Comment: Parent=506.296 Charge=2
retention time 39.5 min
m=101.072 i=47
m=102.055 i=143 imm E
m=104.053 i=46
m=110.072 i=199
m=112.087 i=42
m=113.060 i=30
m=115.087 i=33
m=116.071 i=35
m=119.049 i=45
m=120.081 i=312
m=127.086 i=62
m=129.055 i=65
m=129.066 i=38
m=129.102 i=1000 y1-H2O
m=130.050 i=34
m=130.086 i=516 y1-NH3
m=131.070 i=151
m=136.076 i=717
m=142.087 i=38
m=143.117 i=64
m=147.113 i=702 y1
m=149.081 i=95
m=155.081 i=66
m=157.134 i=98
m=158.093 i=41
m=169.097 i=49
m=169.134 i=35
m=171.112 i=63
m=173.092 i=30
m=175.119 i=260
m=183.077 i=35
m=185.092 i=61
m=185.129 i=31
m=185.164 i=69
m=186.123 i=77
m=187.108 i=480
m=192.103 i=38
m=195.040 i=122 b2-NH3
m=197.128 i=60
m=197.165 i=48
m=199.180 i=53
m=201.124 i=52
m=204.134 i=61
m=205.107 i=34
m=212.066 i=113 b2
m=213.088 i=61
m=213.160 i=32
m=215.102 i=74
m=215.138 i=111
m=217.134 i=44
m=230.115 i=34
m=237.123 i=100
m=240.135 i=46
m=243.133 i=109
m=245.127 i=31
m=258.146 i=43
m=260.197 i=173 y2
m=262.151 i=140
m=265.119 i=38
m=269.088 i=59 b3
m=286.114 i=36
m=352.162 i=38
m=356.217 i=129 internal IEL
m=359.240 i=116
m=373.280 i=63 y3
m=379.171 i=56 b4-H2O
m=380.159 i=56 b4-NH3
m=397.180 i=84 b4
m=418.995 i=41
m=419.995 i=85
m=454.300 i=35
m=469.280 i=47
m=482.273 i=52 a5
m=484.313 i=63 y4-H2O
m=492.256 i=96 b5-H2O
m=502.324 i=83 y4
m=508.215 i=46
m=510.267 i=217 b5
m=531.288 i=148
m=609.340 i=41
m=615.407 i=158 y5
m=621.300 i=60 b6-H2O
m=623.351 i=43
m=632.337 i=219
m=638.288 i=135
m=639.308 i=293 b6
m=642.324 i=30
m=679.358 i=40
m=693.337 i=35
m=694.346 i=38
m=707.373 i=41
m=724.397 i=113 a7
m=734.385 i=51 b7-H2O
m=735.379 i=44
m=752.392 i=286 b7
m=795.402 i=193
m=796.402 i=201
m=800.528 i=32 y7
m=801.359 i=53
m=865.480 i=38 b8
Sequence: N(-17.03)NGKIELIK
ID confidence: doubtful
Other candidates: NN(-17.03)GKIELIK (doubtful)
Localization is not certain.

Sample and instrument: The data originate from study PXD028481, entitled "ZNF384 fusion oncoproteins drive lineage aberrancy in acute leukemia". This one is from Homo sapiens. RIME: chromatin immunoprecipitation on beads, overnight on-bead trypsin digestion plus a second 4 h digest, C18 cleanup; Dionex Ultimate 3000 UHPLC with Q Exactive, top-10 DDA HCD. Enzymatic digestion was performed using trypsin. Instrument: Q Exactive; fragmentation: HCD.